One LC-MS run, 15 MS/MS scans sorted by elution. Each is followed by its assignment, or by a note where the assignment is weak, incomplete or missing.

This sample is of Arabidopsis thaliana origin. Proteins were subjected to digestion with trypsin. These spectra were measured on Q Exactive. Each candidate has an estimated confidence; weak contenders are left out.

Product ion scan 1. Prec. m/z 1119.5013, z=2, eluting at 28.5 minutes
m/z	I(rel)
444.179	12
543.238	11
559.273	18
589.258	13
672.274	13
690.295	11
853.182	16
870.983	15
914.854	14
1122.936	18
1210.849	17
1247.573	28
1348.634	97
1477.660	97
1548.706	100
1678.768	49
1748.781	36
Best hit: SSEVSAEAETEGGSSTAVDEAPK (prob. 0.90)
Modified residues: none
Monoisotopic mass: 2236.9819 Da
Precursor mass error: +2.7 ppm
Termini: one end was not made by the enzyme
Labelled peaks:
b6-H2O: 543.24
y5: 559.27
b7: 690.30
y13: 1247.57
y14: 1348.63
y15: 1477.66
y16: 1548.71
y18: 1748.78

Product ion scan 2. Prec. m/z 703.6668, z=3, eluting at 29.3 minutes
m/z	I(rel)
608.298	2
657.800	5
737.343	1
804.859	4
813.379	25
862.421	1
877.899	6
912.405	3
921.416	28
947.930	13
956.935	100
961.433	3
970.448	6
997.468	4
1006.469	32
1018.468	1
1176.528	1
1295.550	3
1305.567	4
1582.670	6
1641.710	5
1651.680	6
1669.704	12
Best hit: PVASEPVDREYEEYNSPK (prob. 0.90)
Modified residues: none
Monoisotopic mass: 2107.9698 Da
Precursor mass error: +4.1 ppm
Labelled peaks:
y10²⁺: 657.80
y6: 737.34
y13-NH3²⁺: 804.86
y13²⁺: 813.38
y14²⁺: 877.90
y15-H2O²⁺: 912.41
y15²⁺: 921.42
y16-H2O²⁺: 947.93
y16²⁺: 956.94
y17-H2O²⁺: 997.47
y17²⁺: 1006.47

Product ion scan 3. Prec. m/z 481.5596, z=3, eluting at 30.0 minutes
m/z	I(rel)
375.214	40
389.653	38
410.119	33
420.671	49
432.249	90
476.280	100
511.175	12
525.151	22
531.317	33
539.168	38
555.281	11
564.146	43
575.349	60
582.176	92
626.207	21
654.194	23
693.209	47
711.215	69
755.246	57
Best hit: TDAQADEIVTVEK with an aluminium ion in place of three protons (+23.958 Da) (unlocalised) (prob. 0.40) or something unlisted (prob. 0.60)
Labelled peaks:
y4: 476.28
b5: 511.18
y5: 575.35
b6: 626.21
b7: 755.25

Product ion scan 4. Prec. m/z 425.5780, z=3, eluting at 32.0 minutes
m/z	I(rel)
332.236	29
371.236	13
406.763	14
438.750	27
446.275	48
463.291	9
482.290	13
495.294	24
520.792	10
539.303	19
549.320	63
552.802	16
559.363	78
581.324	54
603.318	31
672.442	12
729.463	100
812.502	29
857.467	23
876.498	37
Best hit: LGDIM(ox)GLLNK(cam)K (prob. 0.65) or LGDIM(ox)GLLNKK(cam) (prob. 0.05) or something unlisted (prob. 0.30)
The peaks do not settle the modification site.
Labelled peaks (top candidate):
y7²⁺: 438.75
y3: 446.28
y8²⁺: 495.29
y10-CH4SO²⁺: 549.32
y9²⁺: 552.80
y4: 559.36
y10²⁺: 581.32
y5: 672.44
y6: 729.46
y7-CH4SO: 812.50
y7: 876.50

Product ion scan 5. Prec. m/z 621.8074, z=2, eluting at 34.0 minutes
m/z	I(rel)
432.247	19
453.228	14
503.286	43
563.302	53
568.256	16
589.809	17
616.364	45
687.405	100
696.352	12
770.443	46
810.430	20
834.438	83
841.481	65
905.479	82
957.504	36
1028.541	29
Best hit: SSYAM(ox)ALADVAK (prob. 0.99)
Modified residues: oxidation on M5
Monoisotopic mass: 1241.5962 Da
Precursor mass error: +3.3 ppm
Termini: one end was not made by the enzyme
Labelled peaks:
y4: 432.25
y5: 503.29
precursor-CH4SO²⁺: 589.81
y6: 616.36
y7: 687.41
y8-CH4SO: 770.44
y8: 834.44
y9-CH4SO: 841.48
y9: 905.48

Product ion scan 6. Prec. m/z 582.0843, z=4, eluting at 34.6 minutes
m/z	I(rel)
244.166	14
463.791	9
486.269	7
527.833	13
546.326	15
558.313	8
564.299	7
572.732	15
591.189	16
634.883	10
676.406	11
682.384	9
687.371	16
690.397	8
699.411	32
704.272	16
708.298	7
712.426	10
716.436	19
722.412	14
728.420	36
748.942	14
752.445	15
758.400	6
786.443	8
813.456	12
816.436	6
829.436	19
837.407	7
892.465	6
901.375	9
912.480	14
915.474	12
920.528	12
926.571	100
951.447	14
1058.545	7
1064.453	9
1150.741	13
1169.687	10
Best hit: AAASK(cam)TIEVEVDKPLGLTLGQK (prob. 0.65) or (cam)-AAASKTIEVEVDKPLGLTLGQK (prob. 0.05) or something unlisted (prob. 0.30)
The peaks do not settle the modification site.
Labelled peaks (top candidate):
y9²⁺: 463.79
b5: 486.27
y10²⁺: 527.83
y5: 546.33
y12²⁺: 634.88
b7-H2O: 682.38
y13-H2O²⁺: 690.40
y13²⁺: 699.41
y7: 716.44
y20³⁺: 728.42
y14²⁺: 748.94
y15²⁺: 813.46
b8: 829.44
y17²⁺: 920.53
y9: 926.57
y11: 1169.69

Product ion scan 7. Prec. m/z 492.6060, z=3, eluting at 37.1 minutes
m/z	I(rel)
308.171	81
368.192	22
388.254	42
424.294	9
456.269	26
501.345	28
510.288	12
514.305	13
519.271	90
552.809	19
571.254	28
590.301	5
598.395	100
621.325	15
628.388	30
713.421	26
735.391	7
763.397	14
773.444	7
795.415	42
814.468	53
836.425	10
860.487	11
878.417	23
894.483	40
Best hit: LH(cam)PGGPFDPLGLAK (prob. 0.55) or (cam)-LHPGGPFDPLGLAK (prob. 0.20) or something unlisted (prob. 0.25)
The peaks do not settle the modification site.
Labelled peaks (top candidate):
b2: 308.17
y4: 388.25
y5: 501.35
b5: 519.27
internal-PGGPFD: 571.25
y6: 598.40
y7: 713.42
a7: 735.39
b7: 763.40
y8: 860.49
b8: 878.42

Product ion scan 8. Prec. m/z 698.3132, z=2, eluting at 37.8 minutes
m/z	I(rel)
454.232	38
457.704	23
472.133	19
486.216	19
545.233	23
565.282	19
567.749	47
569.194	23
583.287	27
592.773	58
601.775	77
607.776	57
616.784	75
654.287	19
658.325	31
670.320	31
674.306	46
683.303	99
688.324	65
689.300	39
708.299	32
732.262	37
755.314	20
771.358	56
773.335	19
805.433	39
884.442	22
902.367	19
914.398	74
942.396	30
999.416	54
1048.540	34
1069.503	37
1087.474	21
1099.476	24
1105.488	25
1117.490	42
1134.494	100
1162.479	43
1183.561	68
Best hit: unidentified

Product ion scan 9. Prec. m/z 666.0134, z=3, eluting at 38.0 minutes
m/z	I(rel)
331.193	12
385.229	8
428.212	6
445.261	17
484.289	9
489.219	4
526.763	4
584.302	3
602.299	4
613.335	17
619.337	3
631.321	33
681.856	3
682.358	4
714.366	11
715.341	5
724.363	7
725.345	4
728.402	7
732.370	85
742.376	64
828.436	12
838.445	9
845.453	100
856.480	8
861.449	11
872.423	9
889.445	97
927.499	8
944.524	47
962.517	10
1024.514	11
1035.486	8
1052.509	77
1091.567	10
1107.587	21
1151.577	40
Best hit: K(cam)AQVEEFYVITWNSPK (prob. 0.60) or (cam)-KAQVEEFYVITWNSPK (prob. 0.10) or something unlisted (prob. 0.30)
The peaks do not settle the modification site.
Labelled peaks (top candidate):
y4-NH3: 428.21
b4: 484.29
b8²⁺: 526.76
b5: 613.34
y5: 631.32
y6-H2O: 714.37
y6-NH3: 715.34
b6-H2O: 724.36
b6-NH3: 725.35
y6: 732.37
b6: 742.38
y7: 845.45
a7: 861.45
b7-NH3: 872.42
b7: 889.45
y8-NH3: 927.50
y8: 944.52
a8: 1024.51
b8-NH3: 1035.49
b8: 1052.51
y9: 1107.59
b9: 1151.58

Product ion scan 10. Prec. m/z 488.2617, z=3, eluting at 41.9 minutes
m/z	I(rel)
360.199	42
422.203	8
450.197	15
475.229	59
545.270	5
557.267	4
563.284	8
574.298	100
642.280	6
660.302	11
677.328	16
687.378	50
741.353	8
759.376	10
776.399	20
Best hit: TSNFLNVLVDANR (prob. 0.99)
Modified residues: none
Monoisotopic mass: 1461.7576 Da
Precursor mass error: +3.9 ppm
Termini: one end was not made by the enzyme
Labelled peaks:
y3: 360.20
a4: 422.20
b4: 450.20
y4: 475.23
b5-H2O: 545.27
y5-NH3: 557.27
b5: 563.28
y5: 574.30
b6-NH3: 660.30
b6: 677.33
y6: 687.38
b7-NH3: 759.38
b7: 776.40

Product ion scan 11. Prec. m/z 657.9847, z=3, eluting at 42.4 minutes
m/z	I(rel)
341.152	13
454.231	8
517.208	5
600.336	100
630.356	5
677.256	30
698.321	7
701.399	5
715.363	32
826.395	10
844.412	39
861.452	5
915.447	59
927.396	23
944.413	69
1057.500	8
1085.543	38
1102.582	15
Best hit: AGDNGFDPLGLAEDPENLK (prob. 0.90)
Modified residues: none
Monoisotopic mass: 1970.9222 Da
Precursor mass error: +5.1 ppm
Termini: one end was not made by the enzyme
Labelled peaks:
internal-PENL: 454.23
y5: 600.34
b7: 677.26
y6: 715.36
y7-H2O: 826.40
y7: 844.41
y8: 915.45
b10-NH3: 927.40
b10: 944.41
b11: 1057.50
y10: 1085.54

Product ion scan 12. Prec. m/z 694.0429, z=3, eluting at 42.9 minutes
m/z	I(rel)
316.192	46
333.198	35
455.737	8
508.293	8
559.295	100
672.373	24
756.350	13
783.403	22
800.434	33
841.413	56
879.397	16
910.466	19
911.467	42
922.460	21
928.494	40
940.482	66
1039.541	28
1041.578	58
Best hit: VGNPDSTGLVVIQQLPEWK (prob. 0.90)
Modified residues: none
Monoisotopic mass: 2079.1001 Da
Precursor mass error: +3.3 ppm
Termini: one end was not made by the enzyme
Labelled peaks:
y2: 333.20
y7-H2O²⁺: 455.74
y4: 559.30
y5: 672.37
y6-NH3: 783.40
y6: 800.43
b9: 841.41
y7-H2O: 910.47
y7-NH3: 911.47
b10-H2O: 922.46
y7: 928.49
b10: 940.48
b11: 1039.54
y8: 1041.58

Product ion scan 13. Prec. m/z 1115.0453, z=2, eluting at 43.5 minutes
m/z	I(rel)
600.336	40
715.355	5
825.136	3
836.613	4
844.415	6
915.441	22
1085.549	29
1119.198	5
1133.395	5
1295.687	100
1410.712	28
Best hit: GSLAGDNGFDPLGLAEDPENLK (prob. 0.90)
Modified residues: none
Monoisotopic mass: 2228.0597 Da
Precursor mass error: +7.3 ppm
Termini: one end was not made by the enzyme
Labelled peaks:
y5: 600.34
y8: 915.44
y10: 1085.55
y12: 1295.69
y13: 1410.71

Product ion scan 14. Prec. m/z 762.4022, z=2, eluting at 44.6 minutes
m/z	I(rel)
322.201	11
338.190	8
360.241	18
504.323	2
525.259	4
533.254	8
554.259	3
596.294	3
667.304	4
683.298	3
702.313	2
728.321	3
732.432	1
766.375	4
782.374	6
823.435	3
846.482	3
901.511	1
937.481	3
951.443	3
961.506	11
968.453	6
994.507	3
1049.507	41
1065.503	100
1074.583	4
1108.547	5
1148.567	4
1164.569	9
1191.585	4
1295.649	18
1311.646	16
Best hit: no confident match

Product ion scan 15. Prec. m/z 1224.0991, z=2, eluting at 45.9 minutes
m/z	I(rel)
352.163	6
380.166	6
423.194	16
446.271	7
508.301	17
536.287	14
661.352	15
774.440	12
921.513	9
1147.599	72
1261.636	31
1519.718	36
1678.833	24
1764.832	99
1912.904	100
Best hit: AFFGIFSGTEENPEFIQSVEAK (prob. 0.90)
Modified residues: none
Monoisotopic mass: 2446.1693 Da
Precursor mass error: +5.9 ppm
Termini: one end was not made by the enzyme
Labelled peaks:
internal-FFG: 352.16
b5: 536.29
y6: 661.35
y7: 774.44
y8: 921.51
y10: 1147.60
y11: 1261.64
y13: 1519.72
y16: 1764.83